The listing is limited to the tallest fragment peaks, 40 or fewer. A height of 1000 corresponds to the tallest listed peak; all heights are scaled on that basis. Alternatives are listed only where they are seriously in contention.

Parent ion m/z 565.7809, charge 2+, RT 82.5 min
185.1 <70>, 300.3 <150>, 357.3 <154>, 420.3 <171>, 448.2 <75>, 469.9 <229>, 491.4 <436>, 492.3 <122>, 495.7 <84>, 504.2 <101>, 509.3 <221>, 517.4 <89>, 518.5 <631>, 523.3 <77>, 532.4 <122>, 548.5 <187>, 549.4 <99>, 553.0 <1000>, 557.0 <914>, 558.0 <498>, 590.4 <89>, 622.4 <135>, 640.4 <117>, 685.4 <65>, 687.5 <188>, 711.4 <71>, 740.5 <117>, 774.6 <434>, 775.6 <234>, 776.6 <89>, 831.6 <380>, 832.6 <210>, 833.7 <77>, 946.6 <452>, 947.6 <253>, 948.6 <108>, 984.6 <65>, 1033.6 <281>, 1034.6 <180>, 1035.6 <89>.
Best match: SPDGIRNESR, strong, 90%
Modifications: none; Intensity explained: 37%; Backbone bonds with an ion: 4 of 9; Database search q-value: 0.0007; From protein: Putative Polycomb group protein ASXL3 (ASXL3, Q9C0F0); Organism: Homo sapiens; Observed mass: 1129.547 Da
Assignments:
* 185.1 = b_2
* 300.3 = b_3
* 357.3 = b_4
* 557.0 = prec-18^2
* 740.5 = b_7
* 774.6 = y_6
* 775.6 = y_6 iso1
* 831.6 = y_7
* 832.6 = y_7 iso1
* 946.6 = y_8
* 947.6 = y_8 iso1

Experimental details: Material from Homo sapiens was analysed. Experimental condition: material: carotid atherosclerotic plaque tissue; clinical group: carotid atherosclerosis; method: SDS-PAGE in-gel tryptic digest, label-free LC-MS/MS; fraction: gel band 7. Proteins were subjected to digestion with trypsin. Fragmentation | CID. Fragment m/z values are accurate only to about 0.5.